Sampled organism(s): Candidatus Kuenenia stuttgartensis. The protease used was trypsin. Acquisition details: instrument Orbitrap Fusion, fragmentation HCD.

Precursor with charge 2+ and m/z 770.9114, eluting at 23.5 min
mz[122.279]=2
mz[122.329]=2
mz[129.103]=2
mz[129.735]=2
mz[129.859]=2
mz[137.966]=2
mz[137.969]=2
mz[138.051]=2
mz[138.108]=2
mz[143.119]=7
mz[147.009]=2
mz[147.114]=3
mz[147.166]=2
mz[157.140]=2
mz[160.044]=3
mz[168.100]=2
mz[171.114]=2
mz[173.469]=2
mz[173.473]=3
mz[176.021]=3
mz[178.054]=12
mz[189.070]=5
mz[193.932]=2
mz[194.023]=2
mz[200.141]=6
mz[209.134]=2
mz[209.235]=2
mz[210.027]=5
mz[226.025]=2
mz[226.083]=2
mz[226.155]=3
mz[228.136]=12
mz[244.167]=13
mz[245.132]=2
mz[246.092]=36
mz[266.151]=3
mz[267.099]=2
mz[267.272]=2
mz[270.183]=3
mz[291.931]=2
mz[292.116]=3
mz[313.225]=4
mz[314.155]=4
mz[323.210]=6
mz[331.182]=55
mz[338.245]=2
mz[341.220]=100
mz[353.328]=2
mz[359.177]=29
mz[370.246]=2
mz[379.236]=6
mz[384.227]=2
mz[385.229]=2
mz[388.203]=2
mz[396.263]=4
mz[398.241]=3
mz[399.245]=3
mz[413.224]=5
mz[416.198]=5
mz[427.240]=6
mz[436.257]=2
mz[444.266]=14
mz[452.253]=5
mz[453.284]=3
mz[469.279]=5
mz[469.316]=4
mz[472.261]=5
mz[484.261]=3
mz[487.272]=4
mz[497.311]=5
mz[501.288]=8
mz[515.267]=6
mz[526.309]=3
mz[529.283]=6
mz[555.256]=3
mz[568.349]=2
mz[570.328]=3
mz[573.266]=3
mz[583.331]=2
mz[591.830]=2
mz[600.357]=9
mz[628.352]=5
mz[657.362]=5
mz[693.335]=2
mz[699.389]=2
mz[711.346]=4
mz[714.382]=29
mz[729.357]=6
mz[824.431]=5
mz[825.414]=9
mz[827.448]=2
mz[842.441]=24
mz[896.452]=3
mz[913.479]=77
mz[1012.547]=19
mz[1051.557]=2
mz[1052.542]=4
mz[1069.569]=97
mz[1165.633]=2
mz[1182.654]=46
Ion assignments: 147.114 is y1, 244.167 is y2, 341.220 is y3, 469.279 is y4, 570.328 is y5, 657.362 is y6, 714.382 is y7, 842.441 is y8, 913.479 is y9, 1012.547 is y10, 1069.569 is y11, 1182.654 is y12, 591.830 is y12^2+, 189.070 is b2, 246.092 is b3, 359.177 is b4, 472.261 is b5, 529.283 is b6, 628.352 is b7, 699.389 is b8, 827.448 is b9, 129.103 is y1-H2O, 226.155 is y2-H2O, 323.210 is y3-H2O, 452.253 is y4-NH3, 824.431 is y8-H2O, 825.414 is y8-NH3, 896.452 is y9-NH3, 1051.557 is y11-H2O, 1052.542 is y11-NH3, 1165.633 is y12-NH3, 331.182 is a4, 444.266 is a5, 501.288 is a6, 600.357 is a7, 143.119 is int GI-CO, 171.114 is int GI, 228.136 is int GGI, 270.183 is int LGV
Proposed peptides:
- MGGILGVAQGSTQPPK (confidence 0.99)
Calculated monoisotopic mass: 1539.8079 Da
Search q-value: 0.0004
Protein: Probable cytosol aminopeptidase (pepA, Q1Q646)
Residues: 232-247
Taxon: Kuenenia stuttgartiensis
Neutral mass: 1539.808 Da
Order not shown by the fragments: M1-G2